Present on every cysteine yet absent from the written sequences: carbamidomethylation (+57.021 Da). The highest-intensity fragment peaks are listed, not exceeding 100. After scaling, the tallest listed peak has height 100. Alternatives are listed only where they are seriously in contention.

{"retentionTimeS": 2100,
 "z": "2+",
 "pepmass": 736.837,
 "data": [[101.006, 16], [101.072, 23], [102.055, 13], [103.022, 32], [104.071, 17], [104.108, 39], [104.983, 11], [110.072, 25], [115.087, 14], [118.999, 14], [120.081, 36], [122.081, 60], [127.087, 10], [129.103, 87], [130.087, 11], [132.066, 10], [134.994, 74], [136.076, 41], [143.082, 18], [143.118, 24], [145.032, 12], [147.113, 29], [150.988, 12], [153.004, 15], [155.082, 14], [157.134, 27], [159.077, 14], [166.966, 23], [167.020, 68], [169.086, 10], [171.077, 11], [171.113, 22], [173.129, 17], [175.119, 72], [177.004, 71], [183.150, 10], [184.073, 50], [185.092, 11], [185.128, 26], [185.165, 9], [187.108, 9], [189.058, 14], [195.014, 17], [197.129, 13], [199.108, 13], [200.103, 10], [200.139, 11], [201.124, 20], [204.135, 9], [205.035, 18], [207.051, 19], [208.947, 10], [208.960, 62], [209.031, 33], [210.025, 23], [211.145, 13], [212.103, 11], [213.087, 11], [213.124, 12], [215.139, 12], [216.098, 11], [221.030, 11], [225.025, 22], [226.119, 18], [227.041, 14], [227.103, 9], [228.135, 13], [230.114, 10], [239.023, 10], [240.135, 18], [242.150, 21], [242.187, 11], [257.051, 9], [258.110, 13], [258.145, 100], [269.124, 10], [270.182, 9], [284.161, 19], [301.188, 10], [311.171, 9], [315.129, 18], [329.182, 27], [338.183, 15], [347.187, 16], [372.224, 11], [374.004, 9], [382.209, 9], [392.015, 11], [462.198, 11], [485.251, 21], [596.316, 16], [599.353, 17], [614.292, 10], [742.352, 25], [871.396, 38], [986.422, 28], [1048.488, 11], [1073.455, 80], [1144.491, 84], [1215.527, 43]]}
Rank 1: SGLAASDEQEFYR, 0.99
Molecular formula: C63H93N17O24
From protein: Glutathione transferase (A0A1I8H018)
Location: 77-89
Species: Macrostomum lignano
Observed mass: 1471.659 Da
Labelled peaks:
| m/z | ion |
|---|---|
| 101.072 | imm Q |
| 102.055 | imm E |
| 120.081 | imm F |
| 136.076 | imm Y |
| 175.119 | y(1)+ |
| 212.103 | internal-AAS-H2O |
| 230.114 | internal-AAS |
| 240.135 | b(3)-H2O+ |
| 242.150 | internal-GLA |
| 258.145 | b(3)+ |
| 301.188 | a(4)+ |
| 311.171 | b(4)-H2O+ |
| 329.182 | b(4)+ |
| 338.183 | y(2)+ |
| 382.209 | b(5)-H2O+ |
| 485.251 | y(3)+ |
| 614.292 | y(4)+ |
| 742.352 | y(5)+ |
| 871.396 | y(6)+ |
| 986.422 | y(7)+ |
| 1073.455 | y(8)+ |
| 1144.491 | y(9)+ |
| 1215.527 | y(10)+ |

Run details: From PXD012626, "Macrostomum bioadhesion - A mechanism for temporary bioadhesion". The sample analysed here came from Macrostomum lignano. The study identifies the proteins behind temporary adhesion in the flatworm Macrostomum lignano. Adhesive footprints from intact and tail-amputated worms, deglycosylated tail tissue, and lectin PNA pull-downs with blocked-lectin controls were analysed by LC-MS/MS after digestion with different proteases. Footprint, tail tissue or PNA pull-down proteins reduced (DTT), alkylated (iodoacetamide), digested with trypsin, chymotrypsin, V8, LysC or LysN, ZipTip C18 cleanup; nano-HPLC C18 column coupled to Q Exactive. Sample details: strain: DV1. Proteins were proteolysed with trypsin. Setup: Q Exactive, HCD.